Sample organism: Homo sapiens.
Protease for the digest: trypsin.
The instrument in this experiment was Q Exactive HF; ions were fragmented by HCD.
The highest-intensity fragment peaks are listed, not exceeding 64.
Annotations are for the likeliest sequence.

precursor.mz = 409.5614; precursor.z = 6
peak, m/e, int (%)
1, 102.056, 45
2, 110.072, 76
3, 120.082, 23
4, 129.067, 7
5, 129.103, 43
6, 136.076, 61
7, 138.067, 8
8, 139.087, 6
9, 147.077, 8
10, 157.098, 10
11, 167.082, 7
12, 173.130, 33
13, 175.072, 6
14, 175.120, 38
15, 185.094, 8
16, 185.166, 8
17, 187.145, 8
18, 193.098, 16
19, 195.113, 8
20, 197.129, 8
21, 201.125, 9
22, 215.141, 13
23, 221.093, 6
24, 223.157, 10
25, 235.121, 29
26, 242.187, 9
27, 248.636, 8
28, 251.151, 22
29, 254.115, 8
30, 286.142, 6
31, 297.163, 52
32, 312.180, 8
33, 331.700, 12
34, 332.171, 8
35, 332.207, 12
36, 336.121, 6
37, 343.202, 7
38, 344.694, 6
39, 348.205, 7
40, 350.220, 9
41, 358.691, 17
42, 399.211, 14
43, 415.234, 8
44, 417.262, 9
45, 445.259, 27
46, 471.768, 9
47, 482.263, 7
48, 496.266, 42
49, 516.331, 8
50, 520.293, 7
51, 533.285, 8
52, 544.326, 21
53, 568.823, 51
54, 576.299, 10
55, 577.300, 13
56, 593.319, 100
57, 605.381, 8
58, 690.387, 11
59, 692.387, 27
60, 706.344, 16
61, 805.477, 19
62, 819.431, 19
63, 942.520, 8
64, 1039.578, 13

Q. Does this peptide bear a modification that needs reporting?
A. Negative.

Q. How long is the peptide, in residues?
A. A total of 22 residues.

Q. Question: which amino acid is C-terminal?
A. Arginine (R)

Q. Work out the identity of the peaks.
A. 175.12 y(1) +R | 312.18 y(2) +H | 399.21 y(3) +S | 496.27 y(4) +P | 248.64 y(4)^2 | 593.32 y(5) +P | 297.16 y(5)^2 | 692.39 y(6) +V | 805.48 y(7) +L | 942.52 y(8) +H | 471.77 y(8)^2 | 1039.58 y(9) +P | 520.29 y(9)^2 | 568.82 y(10)^2 +P | 242.19 b(2) +IK | 690.39 b(6) | 819.43 b(7) +E | 576.30 y(5)-NH3 | 147.08 int SS-CO | 157.10 int PS-CO | 167.08 int PS-H2O | 173.13 int SL-CO | 175.07 int SS | 185.09 int PS | 193.10 int GY-CO | 195.11 int PP | 197.13 int VP | 201.13 int SL | 221.09 int GY | 223.16 int HL-CO | 235.12 int PH | 251.15 int HL | 286.14 int LDG | 332.17 int PPH | 336.12 int DGY | 348.21 int PHL | 350.22 int HLV | 445.26 int LPPH | 482.26 int PSSLP | 544.33 int PPHLV | 102.06 immonium E | 110.07 immonium H | 136.08 immonium Y

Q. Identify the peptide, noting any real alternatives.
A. IKLDGYELPSSLPPHLVPPSHR
Conf.: 98%
Competing matches: none

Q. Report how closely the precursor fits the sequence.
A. Error in ppm: -1.1 (calculated m/z 409.5618).

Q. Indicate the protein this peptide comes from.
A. EH domain-containing protein 4 (EHD4, Q9H223), residues 513 to 534.

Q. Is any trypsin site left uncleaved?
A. No cut occurred after K2, so the count is 1.